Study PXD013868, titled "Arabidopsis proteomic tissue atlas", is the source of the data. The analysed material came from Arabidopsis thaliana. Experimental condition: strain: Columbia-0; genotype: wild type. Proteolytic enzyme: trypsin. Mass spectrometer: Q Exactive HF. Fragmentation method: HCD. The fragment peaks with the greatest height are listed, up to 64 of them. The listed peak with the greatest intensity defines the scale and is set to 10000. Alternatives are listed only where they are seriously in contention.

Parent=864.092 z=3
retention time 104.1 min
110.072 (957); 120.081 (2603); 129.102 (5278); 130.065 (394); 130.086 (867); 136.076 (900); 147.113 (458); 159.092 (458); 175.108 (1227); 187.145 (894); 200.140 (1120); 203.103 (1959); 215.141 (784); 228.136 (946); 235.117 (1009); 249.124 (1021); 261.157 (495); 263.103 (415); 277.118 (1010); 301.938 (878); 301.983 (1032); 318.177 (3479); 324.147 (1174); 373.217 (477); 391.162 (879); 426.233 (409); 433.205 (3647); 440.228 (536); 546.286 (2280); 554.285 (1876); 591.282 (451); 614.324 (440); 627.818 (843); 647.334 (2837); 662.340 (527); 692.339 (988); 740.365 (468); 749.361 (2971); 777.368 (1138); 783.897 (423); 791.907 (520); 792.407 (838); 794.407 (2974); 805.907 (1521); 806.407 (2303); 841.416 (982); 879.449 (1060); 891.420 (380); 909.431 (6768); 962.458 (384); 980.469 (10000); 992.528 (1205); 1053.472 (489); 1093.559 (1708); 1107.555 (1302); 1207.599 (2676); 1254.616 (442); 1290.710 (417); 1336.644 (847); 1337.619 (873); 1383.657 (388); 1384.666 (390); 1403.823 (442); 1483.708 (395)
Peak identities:
147.113,y1 +K
261.157,y2 +N
318.177,y3 +G
433.205,y4 +N(deam)
546.286,y5 +L
647.334,y6 +T
794.407,y7 +F
909.431,y8 +D
980.469,y9 +A
1093.559,y10 +I
1207.599,y11 +N
1336.644,y12 +E
1483.708,y13 +F
203.103,b2 +TT
879.449,b8
440.228,b8^2
992.528,b9 +I
1107.555,b10 +D
554.285,b10^2
1254.616,b11 +F
627.818,b11^2
1383.657,b12 +E
692.339,b12^2
749.361,b13^2 +N
805.907,b14^2 +I
841.416,b15^2 +A
129.102,y1-18
130.086,y1-17
777.368,y7-17
891.420,y8-18
962.458,y9-18
740.365,b13-18^2
175.108,a2
187.145,int. TL-28
200.140,int. NI-28
215.141,int. TL
228.136,int. NI
249.124,int. FT
263.103,int. DF
277.118,int. FE
391.162,int. FEN
662.340,int. PHAGWI
110.072,Imm-H
120.081,Imm-F
159.092,Imm-W
806.407,b14^2 isotope
1384.666,b12 isotope
Hits: {"TTKPHAGWIDFENIADFTLN(deam)GNK": "low", "TTKPHAGWIDFENLADFTLN(deam)GNK": "very low"}
Measured neutral mass: 2589.254 Da